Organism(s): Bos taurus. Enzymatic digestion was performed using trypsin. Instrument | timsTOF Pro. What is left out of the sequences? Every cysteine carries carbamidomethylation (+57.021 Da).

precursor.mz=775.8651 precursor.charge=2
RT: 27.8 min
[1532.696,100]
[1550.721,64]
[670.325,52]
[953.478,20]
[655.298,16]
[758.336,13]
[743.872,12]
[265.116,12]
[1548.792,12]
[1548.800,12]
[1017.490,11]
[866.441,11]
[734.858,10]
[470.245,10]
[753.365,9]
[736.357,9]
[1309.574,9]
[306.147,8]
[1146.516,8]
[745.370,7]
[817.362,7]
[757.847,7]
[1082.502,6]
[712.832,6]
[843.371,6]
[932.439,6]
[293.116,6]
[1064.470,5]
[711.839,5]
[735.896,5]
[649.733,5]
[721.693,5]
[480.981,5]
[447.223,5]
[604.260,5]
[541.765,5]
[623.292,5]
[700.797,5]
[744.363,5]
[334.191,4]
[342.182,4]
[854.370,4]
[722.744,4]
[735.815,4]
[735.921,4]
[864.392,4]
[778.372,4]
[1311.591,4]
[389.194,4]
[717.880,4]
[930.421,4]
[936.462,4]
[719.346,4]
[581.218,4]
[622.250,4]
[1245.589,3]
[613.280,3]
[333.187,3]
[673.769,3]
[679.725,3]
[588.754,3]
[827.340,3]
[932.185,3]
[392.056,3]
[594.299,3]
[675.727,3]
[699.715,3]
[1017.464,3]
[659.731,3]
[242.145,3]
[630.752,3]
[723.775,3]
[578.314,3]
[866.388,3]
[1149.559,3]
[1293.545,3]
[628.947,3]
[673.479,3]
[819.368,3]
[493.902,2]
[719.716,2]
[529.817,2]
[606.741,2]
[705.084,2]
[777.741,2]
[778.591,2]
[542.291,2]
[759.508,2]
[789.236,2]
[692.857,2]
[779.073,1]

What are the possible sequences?
1) QLYESLM[Oxidation]EAHASR: 99%

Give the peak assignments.
mz,ion
333.19,y3+
470.25,y4+
670.33,y6+
817.36,y7+
1017.49,y9+
1146.52,y10+
1309.57,y11+
655.30,y11++
711.84,y12++
242.15,b2+
753.37,y7-CH4SO+
866.44,y8-CH4SO+
953.48,y9-CH4SO+
1245.59,y11-CH4SO+
623.29,y11-CH4SO++
604.26,b5-NH3+
864.39,b7-NH3+
1064.47,b9-NH3+
1550.72,precursor+

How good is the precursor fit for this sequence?
Expected m/z 775.8670; deviation -2.5 ppm.

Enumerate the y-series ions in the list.
y3, y4, y6, y7, y9, y10, y11 and y12.

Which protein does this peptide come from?
Protein MIX23 (MIX23, A4FUI1), residues 55 to 67.